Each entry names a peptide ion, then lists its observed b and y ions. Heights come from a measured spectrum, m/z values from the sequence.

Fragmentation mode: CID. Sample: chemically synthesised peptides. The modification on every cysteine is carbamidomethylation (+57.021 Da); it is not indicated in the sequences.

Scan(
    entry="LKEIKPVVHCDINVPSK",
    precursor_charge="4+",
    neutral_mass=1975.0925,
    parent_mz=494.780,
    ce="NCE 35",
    peak_list=[(147.1128,11,"y1"),(166.1024,19,"y3++"),(186.1181,12,"b3++"),(215.6366,15,"y4++"),(234.1448,41,"y2"),(237.1584,5,"b6+++"),(242.1863,110,"b2"),(270.1812,3,"b7+++"),(272.6581,14,"y5++"),(303.2040,1,"b8+++"),(306.7076,145,"b5++"),(329.2001,17,"y6++"),(331.1976,417,"y3"),(348.8903,44,"b9+++"),(355.2340,35,"b6++"),(357.1747,3,"y9+++"),(371.2289,190,"b3"),(386.7136,5,"y7++"),(390.1975,12,"y10+++"),(402.2339,46,"b10+++"),(404.7682,8,"b7++"),(423.2203,8,"y11+++"),(430.2660,96,"y4"),(440.5762,509,"b11+++"),(454.3024,27,"b8++"),(466.7289,300,"y8++"),(478.2709,117,"b12+++"),(484.3130,116,"b4"),(516.2852,261,"b13+++"),(522.8318,172,"b9++"),(535.2584,26,"y9++"),(535.9642,263,"y14+++"),(544.3090,285,"y5"),(549.3080,55,"b14+++"),(578.9784,410,"y15+++"),(584.7926,83,"y10++"),(602.8472,28,"b10++"),(610.6696,6,"b16+++"),(612.4079,135,"b5"),(621.6768,450,"y16+++"),(634.3268,44,"y11++"),(657.3930,111,"y6"),(660.3607,333,"b11++"),(682.8532,999,"y12++"),(709.4607,18,"b6"),(716.9027,208,"b12++"),(746.9007,25,"y13++"),(772.4199,51,"y7"),(773.9241,723,"b13++"),(803.4427,39,"y14++"),(808.5291,2,"b7"),(823.4584,164,"b14++"),(867.9640,13,"y15++"),(907.5975,7,"b8"),(915.5007,3,"b16++"),(932.0115,2,"y16++"),(932.4506,35,"y8"),(1069.5095,10,"y9"),(1168.5779,3,"y10"),(1204.6871,1,"b10")]
)

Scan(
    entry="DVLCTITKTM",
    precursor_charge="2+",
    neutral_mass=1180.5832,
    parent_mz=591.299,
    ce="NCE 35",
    peak_list=[(215.1026,108,"b2"),(251.1060,566,"y2"),(297.1700,12,"y5++"),(328.1867,107,"b3"),(379.2010,222,"y3"),(427.7092,38,"y7++"),(466.2495,474,"b8++"),(480.2487,312,"y4"),(484.2512,219,"y8++"),(488.2173,113,"b4"),(516.7733,759,"b9++"),(533.7854,141,"y9++"),(589.2650,1,"b5"),(593.3327,8,"y5"),(694.3804,214,"y6"),(702.3491,366,"b6"),(803.3968,829,"b7"),(854.4110,240,"y7"),(931.4918,999,"b8"),(967.4951,111,"y8"),(1032.5394,792,"b9"),(1066.5635,2,"y9")]
)

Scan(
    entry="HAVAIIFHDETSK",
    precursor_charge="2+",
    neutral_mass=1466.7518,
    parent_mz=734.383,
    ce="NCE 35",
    peak_list=[(209.1033,76,"b2"),(234.1448,19,"y2"),(303.1921,9,"b6++"),(308.1717,148,"b3"),(335.1925,50,"y3"),(379.2088,157,"b4"),(432.1983,14,"y7++"),(445.2558,36,"b8++"),(464.2351,175,"y4"),(492.2929,304,"b5"),(502.7693,48,"b9++"),(545.2824,7,"y9++"),(567.2905,36,"b10++"),(579.2620,141,"y5"),(605.3770,252,"b6"),(617.8144,43,"b11++"),(630.3351,80,"y11++"),(661.3304,100,"b12++"),(665.8537,199,"y12++"),(716.3210,999,"y6"),(752.4454,129,"b7"),(863.3893,465,"y7"),(889.5043,96,"b8"),(976.4734,532,"y8"),(1004.5312,166,"b9"),(1089.5575,238,"y9"),(1133.5739,68,"b10"),(1160.5946,596,"y10"),(1234.6215,50,"b11"),(1259.6631,631,"y11"),(1321.6536,62,"b12"),(1330.7002,114,"y12")]
)

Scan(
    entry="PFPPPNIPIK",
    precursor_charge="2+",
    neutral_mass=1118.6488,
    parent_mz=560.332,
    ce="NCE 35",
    peak_list=[(245.1284,85,"b2"),(260.1969,1,"y2"),(341.2183,3,"y6++"),(342.1812,11,"b3"),(357.2496,4,"y3"),(389.7447,9,"y7++"),(438.2711,999,"y8++"),(439.2340,14,"b4"),(511.8053,17,"y9++"),(536.2867,1,"b5"),(650.3297,1,"b6"),(681.4294,7,"y6"),(763.4138,2,"b7"),(778.4822,37,"y7"),(860.4665,1,"b8"),(875.5349,292,"y8"),(973.5505,1,"b9"),(1022.6033,2,"y9")]
)

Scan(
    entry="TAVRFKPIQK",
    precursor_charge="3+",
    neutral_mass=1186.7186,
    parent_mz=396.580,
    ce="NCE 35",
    peak_list=[(138.0893,4,"y2++"),(147.1128,66,"y1"),(173.0921,210,"b2"),(194.6314,2,"y3++"),(243.1577,355,"y4++"),(272.1605,27,"b3"),(275.1714,51,"y2"),(288.1686,12,"b5++"),(307.2052,11,"y5++"),(352.2161,143,"b6++"),(380.7394,65,"y6++"),(388.2554,235,"y3"),(400.7425,1,"b7++"),(428.2616,36,"b4"),(457.2845,37,"b8++"),(458.7900,45,"y7++"),(485.3082,663,"y4"),(508.3242,999,"y8++"),(521.3138,99,"b9++"),(543.8428,329,"y9++"),(575.3300,48,"b5"),(613.4032,6,"y5"),(703.4250,155,"b6"),(760.4716,6,"y6"),(800.4777,1,"b7"),(913.5618,3,"b8")]
)

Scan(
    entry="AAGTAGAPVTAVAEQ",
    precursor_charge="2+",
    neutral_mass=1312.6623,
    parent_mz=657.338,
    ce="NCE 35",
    peak_list=[(200.1030,3,"b3"),(276.1190,78,"y2"),(301.1506,28,"b4"),(347.1561,291,"y3"),(372.1878,32,"b5"),(429.2092,20,"b6"),(446.2245,128,"y4"),(500.2463,395,"b7"),(517.2617,73,"y5"),(597.2991,14,"b8"),(618.3093,355,"y6"),(696.3675,324,"b9"),(717.3777,11,"y7"),(797.4152,100,"b10"),(814.4305,999,"y8"),(868.4523,171,"b11"),(885.4677,37,"y9"),(942.4891,121,"y10"),(967.5208,627,"b12"),(1013.5262,70,"y11"),(1038.5579,233,"b13"),(1114.5739,14,"y12"),(1167.6005,456,"b14"),(1171.5953,3,"y13")]
)